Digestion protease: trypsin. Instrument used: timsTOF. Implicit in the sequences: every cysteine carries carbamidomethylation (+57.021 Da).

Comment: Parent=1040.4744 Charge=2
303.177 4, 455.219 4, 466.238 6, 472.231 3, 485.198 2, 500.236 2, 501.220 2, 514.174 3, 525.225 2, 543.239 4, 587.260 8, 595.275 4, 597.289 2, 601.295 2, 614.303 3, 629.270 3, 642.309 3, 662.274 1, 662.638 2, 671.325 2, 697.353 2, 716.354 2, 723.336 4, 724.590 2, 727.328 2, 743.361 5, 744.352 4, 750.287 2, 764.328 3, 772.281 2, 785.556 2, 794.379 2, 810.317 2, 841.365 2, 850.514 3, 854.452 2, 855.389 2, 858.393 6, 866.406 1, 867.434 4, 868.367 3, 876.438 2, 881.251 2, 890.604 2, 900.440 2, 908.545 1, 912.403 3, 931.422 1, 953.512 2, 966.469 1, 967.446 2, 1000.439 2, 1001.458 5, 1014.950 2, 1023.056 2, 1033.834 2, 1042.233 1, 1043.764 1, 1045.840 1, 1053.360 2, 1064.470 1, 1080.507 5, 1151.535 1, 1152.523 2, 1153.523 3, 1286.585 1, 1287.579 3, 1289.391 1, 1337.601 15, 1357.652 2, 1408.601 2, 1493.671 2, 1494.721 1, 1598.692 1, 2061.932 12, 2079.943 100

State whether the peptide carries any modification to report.
No.

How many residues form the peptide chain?
Residues: 19.

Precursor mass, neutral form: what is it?
M = (m/z − 1.00728) × 2 = 2078.934 Da.

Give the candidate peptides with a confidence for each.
{"EELQSGVDAANTAAQEYQR": "99%"}

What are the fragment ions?
303.18 = y2+, 466.24 = y3+, 595.28 = y4+, 723.34 = y5+, 794.38 = y6+, 966.47 = y8+, 1080.51 = y9+, 1151.54 = y10+, 1337.60 = y12+, 1493.67 = y14+, 500.24 = b4+, 587.26 = b5+, 743.36 = b7+, 858.39 = b8+, 1000.44 = b10+, 1286.59 = b13+, 967.45 = y18-NH3++, 841.37 = b8-NH3+, 912.40 = b9-NH3+, 2079.94 = parent+